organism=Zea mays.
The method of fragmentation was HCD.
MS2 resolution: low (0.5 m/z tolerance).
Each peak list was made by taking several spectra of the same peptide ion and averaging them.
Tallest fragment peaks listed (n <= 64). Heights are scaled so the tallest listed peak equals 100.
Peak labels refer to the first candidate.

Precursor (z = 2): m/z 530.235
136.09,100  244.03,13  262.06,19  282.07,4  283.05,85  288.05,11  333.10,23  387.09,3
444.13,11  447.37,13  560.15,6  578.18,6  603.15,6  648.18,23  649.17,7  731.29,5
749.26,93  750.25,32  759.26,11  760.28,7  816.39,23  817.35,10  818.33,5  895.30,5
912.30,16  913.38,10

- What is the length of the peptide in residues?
  Residues: 9.

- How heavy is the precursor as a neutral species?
  First m/z − 1.00728, then × 2: 1058.455 Da.

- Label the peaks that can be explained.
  {"262.06": "y2 +DK", "333.10": "y3 +A", "648.18": "y6 +ADE", "749.26": "y7 +T", "912.30": "y8 +Y", "244.03": "y2-18", "444.13": "y4-18", "560.15": "y5-17", "731.29": "y7-18", "283.05": "a2", "136.09": "imm Y", "649.17": "y6 13C", "750.25": "y7 13C"}

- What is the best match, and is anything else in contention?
  1. FYTADEADK, confident, 99%

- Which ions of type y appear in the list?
  y2, y3, y6, y7 and y8.

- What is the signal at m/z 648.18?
  m/z 648.18 corresponds to y6, i.e. the last 6 residues (ADEADK), charge 1+.

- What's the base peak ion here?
  m/z 136.09 is due to imm Y, that is, the immonium ion of tyrosine.